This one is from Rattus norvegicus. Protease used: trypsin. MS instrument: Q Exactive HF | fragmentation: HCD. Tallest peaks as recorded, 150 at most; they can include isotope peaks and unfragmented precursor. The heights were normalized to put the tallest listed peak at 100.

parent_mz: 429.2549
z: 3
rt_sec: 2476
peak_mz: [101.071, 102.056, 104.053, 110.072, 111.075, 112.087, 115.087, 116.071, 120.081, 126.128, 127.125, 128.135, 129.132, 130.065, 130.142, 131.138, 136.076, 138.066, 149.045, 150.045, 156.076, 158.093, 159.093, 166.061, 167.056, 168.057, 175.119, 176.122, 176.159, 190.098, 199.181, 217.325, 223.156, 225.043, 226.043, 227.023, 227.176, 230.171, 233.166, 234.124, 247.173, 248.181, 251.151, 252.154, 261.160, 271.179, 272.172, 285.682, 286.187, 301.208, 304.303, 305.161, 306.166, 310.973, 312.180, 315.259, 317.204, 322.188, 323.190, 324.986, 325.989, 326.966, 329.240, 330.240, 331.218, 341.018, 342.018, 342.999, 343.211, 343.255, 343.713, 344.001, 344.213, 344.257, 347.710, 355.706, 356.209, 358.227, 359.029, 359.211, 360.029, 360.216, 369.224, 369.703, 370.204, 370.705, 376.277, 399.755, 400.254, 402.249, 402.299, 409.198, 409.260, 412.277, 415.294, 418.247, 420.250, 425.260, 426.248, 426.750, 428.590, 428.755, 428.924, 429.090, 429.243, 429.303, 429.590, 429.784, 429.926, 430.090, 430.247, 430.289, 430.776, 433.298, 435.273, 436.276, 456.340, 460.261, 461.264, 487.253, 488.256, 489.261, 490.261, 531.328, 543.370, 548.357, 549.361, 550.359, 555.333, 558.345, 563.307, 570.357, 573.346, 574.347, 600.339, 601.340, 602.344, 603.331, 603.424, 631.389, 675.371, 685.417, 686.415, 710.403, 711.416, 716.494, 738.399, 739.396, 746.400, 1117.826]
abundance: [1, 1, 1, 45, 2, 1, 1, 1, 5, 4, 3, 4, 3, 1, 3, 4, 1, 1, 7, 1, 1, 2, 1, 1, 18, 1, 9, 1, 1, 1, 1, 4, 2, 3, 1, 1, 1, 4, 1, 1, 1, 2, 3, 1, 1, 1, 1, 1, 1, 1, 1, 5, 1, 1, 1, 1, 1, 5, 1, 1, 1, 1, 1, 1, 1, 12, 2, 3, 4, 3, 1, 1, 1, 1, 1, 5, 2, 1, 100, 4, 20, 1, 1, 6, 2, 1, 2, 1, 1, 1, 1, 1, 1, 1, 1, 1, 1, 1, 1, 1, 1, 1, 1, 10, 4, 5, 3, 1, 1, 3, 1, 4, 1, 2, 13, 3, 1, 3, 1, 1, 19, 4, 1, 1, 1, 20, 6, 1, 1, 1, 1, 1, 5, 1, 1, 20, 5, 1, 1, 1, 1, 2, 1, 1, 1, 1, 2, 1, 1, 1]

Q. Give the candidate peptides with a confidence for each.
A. [TMT6plex]-EELHLIFR
P(correct): 0.99

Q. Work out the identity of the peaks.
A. E immonium at 102.056, H immonium at 110.072, H immonium 13C at 111.075, R-NH3 immonium at 112.087, F immonium at 120.081, reporter ion at 126.128, reporter ion at 127.125, reporter ion at 128.135, reporter ion at 129.132, reporter ion at 130.142, reporter ion at 131.138, y1-NH3 at 158.093, y1 at 175.119, y1 13C at 176.122, int(LI-CO) at 199.181, int(LH-CO) at 223.156, int(LI) at 227.176, whole tag at 230.171, int(IF-CO) at 233.166, int(LH) at 251.151, int(LH) 13C at 252.154, int(IF) at 261.160, y2-NH3 at 305.161, y2-NH3 13C at 306.166, y2 at 322.188, y2 13C at 323.190, a1 at 331.218, y5(2+) at 343.211, y5(2+) 13C at 343.713, y5(2+) 13C2 at 344.213, b1 at 359.211, b1 13C at 360.216, b4(2+) at 369.703, b4(2+) 13C at 370.204, b4(2+) 13C2 at 370.705, y6(2+) at 399.755, y6(2+) 13C at 400.254, y3-NH3 at 418.247, b5(2+) at 426.248, b5(2+) 13C at 426.750, y3 at 435.273, y3 13C at 436.276, a2 at 460.261, a2 13C at 461.264, b2 at 488.256, b2 13C at 489.261, b2 13C2 at 490.261, y4-NH3 at 531.328, y4 at 548.357, y4 13C at 549.361, y4 13C2 at 550.359, a3 at 573.346, a3 13C at 574.347, b3 at 601.340, b3 13C at 602.344, y5 at 685.417, y5 13C at 686.415, a4 at 710.403, b4 at 738.399, b4 13C at 739.396

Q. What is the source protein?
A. Cyclin-dependent kinase 18 (Cdk18, O35832), residues 325 to 332.

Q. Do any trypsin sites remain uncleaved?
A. No, none.

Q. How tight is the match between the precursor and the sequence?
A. m/z (calc) = 429.2537; error = +2.8 ppm.